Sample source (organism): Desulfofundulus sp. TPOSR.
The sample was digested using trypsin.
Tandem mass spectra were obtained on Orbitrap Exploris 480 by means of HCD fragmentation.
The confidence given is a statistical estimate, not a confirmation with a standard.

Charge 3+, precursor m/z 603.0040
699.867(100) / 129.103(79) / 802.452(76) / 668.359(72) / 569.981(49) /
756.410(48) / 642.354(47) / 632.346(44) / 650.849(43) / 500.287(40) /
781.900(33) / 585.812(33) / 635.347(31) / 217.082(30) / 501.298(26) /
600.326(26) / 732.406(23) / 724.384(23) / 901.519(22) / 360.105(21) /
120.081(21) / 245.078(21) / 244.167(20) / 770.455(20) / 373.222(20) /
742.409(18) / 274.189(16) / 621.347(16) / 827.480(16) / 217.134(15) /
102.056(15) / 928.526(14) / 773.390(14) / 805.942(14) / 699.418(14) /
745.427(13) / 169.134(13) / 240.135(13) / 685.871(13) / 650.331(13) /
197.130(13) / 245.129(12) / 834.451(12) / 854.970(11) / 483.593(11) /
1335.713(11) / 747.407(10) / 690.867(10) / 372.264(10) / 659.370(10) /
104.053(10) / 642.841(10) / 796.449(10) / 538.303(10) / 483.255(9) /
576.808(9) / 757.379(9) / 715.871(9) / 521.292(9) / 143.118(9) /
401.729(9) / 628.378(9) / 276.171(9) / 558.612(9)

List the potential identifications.
1. VPFKPYFTGAAKPEVR	confident, 99%

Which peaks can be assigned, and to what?
ion	m/z
y2	274.189
y4	500.287
y5	628.378
y6	699.418
y7	770.455
y8	827.480
y9	928.526
y10 2+	538.303
y12	1335.713
y12 2+	668.359
y14 2+	805.942
y15 3+	569.981
b2	197.130
b6	732.406
y4-NH3	483.255
b5-H2O 2+	276.171
a2	169.134
imm. E	102.056
imm. F	120.081